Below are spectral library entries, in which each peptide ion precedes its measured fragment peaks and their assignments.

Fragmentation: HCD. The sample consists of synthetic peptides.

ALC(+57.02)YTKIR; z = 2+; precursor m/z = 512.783
	129.102:2
	133.043:11 Imm-C(cam)
	136.075:1 Imm-Y
	147.113:1
	157.133:27 a2
	172.061:1
	175.119:8 y1
	185.128:18 b2
	254.148:1
	288.203:6 y2
	317.165:2 a3
	345.158:20 b3
	404.250:3
	411.719:3 y6-H2O 2+
	412.214:3 y6-NH3 2+
	416.296:5 y3
	417.214:3 b7-NH3 2+
	420.723:100 y6 2+
	427.735:6
	448.746:1
	458.751:1
	467.276:4
	467.786:1
	477.266:23 y7 2+
	481.250:1
	482.260:2
	482.753:2
	490.289:1
	490.775:2
	491.270:1
	495.262:6
	498.279:1
	503.241:2
	503.780:10 precursor-H2O 2+
	504.272:12 precursor-NH3 2+
	506.592:1
	506.906:1
	508.227:2 b4
	508.514:1
	509.475:2
	516.035:1
	517.345:18 y4
	576.362:1
	604.266:1
	609.270:2 b5
	680.408:36 y5
	680.543:1
	691.404:1
	733.406:3
	737.364:2 b6
	782.410:1
	823.418:1 y6-NH3
	840.438:55 y6
	850.453:5 b7
	854.471:1
Est. probability: 0.99